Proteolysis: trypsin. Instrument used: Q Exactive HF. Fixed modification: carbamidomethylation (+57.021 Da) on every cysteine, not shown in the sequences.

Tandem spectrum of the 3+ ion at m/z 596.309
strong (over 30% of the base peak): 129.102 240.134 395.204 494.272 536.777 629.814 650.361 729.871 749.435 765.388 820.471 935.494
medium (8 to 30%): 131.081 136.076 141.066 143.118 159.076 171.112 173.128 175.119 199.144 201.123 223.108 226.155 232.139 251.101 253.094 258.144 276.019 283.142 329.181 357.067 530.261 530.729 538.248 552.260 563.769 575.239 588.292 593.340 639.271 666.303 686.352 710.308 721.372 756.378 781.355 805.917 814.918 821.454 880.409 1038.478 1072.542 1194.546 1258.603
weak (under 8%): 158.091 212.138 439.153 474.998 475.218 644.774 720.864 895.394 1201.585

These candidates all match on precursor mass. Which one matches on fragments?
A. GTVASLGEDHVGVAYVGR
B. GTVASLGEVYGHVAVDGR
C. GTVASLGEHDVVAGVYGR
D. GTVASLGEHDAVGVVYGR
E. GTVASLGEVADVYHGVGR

Choice D, GTVASLGEHDAVGVVYGR. Match counts for b and y ions: 16 for A, 15 for B, 18 for C, 22 for D and 14 for E.

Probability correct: 0.99
Ions assigned: 131.081 is a2, 136.076 is imm Y, 141.066 is b2-H2O, 143.118 is internal VA-CO, 158.091 is y1-NH3, 159.076 is b2, 171.112 is internal VA, 173.128 is internal TV-CO, 175.119 is y1, 199.144 is internal VV, 201.123 is internal TV, 232.139 is y2, 240.134 is b3-H2O, 253.094 is internal HD, 258.144 is b3, 329.181 is b4, 395.204 is y3, 475.218 is b10-H2O^2, 494.272 is y4, 536.777 is y10^2, 593.340 is y5, 629.814 is y12^2, 650.361 is y6, 686.352 is y13^2, 720.864 is y14-H2O^2, 721.372 is y14-H2O^2+i, 729.871 is y14^2, 749.435 is y7, 756.378 is y15-H2O^2, 765.388 is y15^2, 805.917 is y16-H2O^2, 814.918 is y16^2, 820.471 is y8, 935.494 is y9, 1038.478 is b11, 1072.542 is y10, 1201.585 is y11, 1258.603 is y12